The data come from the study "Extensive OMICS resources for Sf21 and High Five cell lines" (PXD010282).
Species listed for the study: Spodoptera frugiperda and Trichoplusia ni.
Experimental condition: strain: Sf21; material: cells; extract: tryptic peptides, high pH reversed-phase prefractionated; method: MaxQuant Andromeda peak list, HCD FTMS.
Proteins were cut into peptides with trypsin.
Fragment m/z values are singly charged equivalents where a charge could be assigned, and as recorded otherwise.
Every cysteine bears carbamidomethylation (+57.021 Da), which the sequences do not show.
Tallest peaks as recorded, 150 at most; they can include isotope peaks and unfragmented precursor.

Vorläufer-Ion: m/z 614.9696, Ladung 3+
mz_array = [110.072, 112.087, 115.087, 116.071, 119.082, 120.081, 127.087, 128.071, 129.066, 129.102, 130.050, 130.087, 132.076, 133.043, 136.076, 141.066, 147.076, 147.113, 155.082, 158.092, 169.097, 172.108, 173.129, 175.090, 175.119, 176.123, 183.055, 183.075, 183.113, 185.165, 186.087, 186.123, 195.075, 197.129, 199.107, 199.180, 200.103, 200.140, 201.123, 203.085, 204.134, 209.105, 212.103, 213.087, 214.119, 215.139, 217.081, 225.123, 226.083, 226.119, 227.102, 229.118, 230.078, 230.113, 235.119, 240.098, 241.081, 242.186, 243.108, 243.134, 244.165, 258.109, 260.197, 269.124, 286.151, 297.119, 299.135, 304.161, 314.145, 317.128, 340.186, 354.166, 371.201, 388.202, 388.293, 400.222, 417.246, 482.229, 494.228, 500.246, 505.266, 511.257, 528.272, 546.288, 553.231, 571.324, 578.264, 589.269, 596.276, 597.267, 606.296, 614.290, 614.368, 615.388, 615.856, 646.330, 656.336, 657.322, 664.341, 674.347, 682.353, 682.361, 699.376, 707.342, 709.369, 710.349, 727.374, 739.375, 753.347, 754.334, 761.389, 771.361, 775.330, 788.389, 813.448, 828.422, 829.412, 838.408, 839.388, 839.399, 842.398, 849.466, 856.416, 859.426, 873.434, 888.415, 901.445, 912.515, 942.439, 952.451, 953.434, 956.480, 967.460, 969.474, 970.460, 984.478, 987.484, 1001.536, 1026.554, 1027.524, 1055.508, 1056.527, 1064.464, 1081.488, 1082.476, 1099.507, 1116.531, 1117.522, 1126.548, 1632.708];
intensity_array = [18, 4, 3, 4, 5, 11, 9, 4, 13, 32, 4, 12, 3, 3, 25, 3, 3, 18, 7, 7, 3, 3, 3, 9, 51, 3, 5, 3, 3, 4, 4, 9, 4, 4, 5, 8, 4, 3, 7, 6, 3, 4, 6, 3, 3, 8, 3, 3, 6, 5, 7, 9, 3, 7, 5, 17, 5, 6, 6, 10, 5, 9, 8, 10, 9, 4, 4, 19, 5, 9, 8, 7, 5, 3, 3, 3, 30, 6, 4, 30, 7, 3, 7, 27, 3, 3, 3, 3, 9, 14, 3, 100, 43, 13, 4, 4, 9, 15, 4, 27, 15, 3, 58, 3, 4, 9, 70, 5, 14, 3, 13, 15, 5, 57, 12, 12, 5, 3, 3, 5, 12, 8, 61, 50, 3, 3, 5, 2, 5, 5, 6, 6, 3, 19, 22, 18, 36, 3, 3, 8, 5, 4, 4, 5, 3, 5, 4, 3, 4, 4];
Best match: ERVDNLEQANQELER - confident
Modifications: none | Elemental formula: C74H123N25O30 | Precursor error: +0.1 ppm | Share of listed intensity explained: 53% | Cleavages seen: 11 of 14 | Neutral mass: 1841.887 Da | Order not shown by the fragments: E1-R2, V3-D4, N5-L6
Fragment annotation: 175.119 y1; 304.161 y2; 417.246 y3; 546.288 y4; 674.347 y5; 788.389 y6; 859.426 y7; 987.484 y8; 1116.531 y9; 286.151 b2; 500.246 b4; 727.374 b6; 856.416 b7; 984.478 b8; 1055.508 b9; 158.092 y1-NH3; 400.222 y3-NH3; 528.272 y4-H2O; 656.336 y5-H2O; 657.322 y5-NH3; 771.361 y6-NH3; 842.398 y7-NH3; 969.474 y8-H2O; 970.460 y8-NH3; 1099.507 y9-NH3; 269.124 b2-NH3; 596.276 b5-H2O; 597.267 b5-NH3; 299.135 b5-NH3++; 709.369 b6-H2O; 710.349 b6-NH3; 838.408 b7-H2O; 839.388 b7-NH3; 699.376 a6; 828.422 a7; 956.480 a8; 1027.524 a9; 172.108 int. QA-CO; 186.087 int. AN; 200.103 int. QA; 215.139 int. LE-CO; 225.123 int. LE-H2O; 230.078 int. DN; 230.113 int. EQ-CO; 240.098 int. EQ-H2O; 243.108 int. NQ; 243.134 int. LE; 258.109 int. EQ; 314.145 int. QAN; 112.087 imm(R-NH3); 176.123 y1 isotope